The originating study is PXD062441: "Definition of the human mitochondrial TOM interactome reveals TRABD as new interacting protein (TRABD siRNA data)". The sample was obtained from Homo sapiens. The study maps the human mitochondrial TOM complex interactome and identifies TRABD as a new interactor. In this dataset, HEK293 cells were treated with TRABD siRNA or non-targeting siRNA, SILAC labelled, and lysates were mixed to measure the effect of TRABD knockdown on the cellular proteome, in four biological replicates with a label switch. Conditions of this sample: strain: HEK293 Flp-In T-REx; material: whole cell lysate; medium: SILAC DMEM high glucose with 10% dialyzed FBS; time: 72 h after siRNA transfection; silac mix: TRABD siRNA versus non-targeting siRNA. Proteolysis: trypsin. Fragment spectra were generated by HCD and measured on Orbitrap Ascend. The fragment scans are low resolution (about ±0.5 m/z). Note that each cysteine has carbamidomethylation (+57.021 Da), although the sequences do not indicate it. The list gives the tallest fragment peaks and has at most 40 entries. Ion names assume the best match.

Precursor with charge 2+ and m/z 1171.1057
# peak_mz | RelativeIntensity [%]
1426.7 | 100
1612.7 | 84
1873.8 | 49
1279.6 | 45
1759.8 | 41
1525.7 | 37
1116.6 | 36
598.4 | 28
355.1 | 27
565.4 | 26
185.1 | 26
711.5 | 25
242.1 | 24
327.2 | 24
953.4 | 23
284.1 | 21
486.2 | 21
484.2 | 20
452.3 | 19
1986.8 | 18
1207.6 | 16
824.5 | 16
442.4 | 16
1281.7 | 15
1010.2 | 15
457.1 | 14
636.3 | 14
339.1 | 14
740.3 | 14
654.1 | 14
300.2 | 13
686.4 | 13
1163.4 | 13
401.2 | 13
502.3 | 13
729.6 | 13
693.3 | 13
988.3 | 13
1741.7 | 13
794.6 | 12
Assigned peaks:
- 1426.7: y11
- 1612.7: y13
- 1873.8: y15
- 1279.6: y10
- 1759.8: y14
- 1525.7: y12
- 1116.6: y9
- 598.4: y5
- 355.1: b4
- 565.4: b6-NH3
- 185.1: y1
- 711.5: y6 or b7-H2O
- 327.2: a4
- 953.4: y8
- 284.1: b3
- 484.2: y4
- 1986.8: y16
- 1207.6: b11-H2O
- 824.5: y7
- 300.2: y2
- 729.6: b7
- 693.3: y6-H2O
- 1741.7: y14-H2O
Best hit: LGLALNFSVFYYEILNSPDR[+10.0083] (confident)
Chemical formula: C104[13C]6H163N21[15N]4O31; Calculated monoisotopic mass: 2340.2030 Da; Bond coverage: 15 of 19; Protein: 14-3-3 protein epsilon (YWHAE, P62258); Location: 171-190; Observed mass: 2340.197 Da; Residues whose order the peaks leave open: L1-L3, S17-P18